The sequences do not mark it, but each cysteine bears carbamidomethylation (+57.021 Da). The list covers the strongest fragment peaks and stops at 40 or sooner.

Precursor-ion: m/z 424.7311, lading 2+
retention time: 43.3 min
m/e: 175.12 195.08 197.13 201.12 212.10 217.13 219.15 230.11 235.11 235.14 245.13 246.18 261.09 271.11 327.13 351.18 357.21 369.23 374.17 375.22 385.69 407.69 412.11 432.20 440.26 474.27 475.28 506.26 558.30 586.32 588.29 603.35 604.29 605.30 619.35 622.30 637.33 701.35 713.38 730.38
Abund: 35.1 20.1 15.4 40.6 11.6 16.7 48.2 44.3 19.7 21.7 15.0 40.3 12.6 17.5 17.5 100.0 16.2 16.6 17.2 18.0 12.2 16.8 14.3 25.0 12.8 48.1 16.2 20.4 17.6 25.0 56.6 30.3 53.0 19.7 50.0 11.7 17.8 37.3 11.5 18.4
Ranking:
- TQIMEVK (confidence 0.98)
Modifications: none; Formula: C36H65N9O12S; Calculated monoisotopic mass: 847.4473 Da; Precursor error: +0.4 ppm; Explained intensity: 22%; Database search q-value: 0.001; From protein: Chaperone protein ClpB (clpB, O67588); Location: 92-98; Protein's organism: Aquifex aeolicus
Peak annotations:
* 619.35 = y_5+
* 230.11 = b_2+
* 246.18 = y_2+
* 506.26 = y_4+
* 730.38 = y_6-NH3+
* 375.22 = y_3+
* 374.17 = int IME
* 357.21 = y_3-H2O+
* 212.10 = b_2-H2O+

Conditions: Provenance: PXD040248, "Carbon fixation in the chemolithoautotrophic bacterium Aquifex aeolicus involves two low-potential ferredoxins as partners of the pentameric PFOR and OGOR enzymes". Sample: Aquifex aeolicus. Conditions of this sample: strain: VF5; material: cells; medium: SME mineral medium with thiosulfate under H2/CO2; time: late exponential phase; extract: total protein extract (5% SDS), S-Trap digestion. Peptides were generated by digestion with trypsin. Fragment spectra were generated by HCD and measured on Q Exactive.